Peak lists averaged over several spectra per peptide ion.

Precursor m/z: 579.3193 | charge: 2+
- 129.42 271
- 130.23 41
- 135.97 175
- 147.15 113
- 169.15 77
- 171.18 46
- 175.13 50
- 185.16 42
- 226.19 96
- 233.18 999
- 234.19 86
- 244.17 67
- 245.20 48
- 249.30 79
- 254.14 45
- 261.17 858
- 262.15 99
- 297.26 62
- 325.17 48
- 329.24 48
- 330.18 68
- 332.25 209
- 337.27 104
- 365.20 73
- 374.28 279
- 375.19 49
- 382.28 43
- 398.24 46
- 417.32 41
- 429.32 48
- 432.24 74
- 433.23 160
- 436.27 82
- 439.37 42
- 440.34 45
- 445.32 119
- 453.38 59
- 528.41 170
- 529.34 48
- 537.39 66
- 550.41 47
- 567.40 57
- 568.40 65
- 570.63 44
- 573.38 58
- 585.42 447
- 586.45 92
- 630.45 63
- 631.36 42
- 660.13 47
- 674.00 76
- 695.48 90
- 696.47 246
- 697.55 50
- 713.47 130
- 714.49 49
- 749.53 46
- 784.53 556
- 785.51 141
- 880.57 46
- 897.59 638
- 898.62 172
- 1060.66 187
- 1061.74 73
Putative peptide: PYLAQGPVANK, 99%
Modifications: none | Chemical formula: C53H84N14O15 | Calculated mass: 1156.6241 Da | Matched intensity: 69% | Cleavages seen: 8 of 10 | Residues the ladder does not order: P7-V8, A9-N10
Fragment ions: 147.15 (y1); 233.18 (a2); 261.17 (b2 or y2); 332.25 (y3); 374.28 (b3); 375.19 (b3 13C); 417.32 (a4); 445.32 (b4); 528.41 (y5); 529.34 (y5 13C); 567.40 (y6-H2O); 568.40 (y6-NH3); 573.38 (b5); 585.42 (y6); 586.45 (y6 13C); 630.45 (b6); 695.48 (y7-H2O); 696.47 (y7-NH3); 697.55 (y7-NH3 13C); 713.47 (y7); 714.49 (y7 13C); 784.53 (y8); 785.51 (y8 13C); 897.59 (y9); 898.62 (y9 13C); 1060.66 (y10); 1061.74 (y10 13C)

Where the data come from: The analysed material came from Zea mays. Tandem mass spectra were obtained by HCD. Low-resolution MS/MS; allow 0.5 m/z on fragment masses.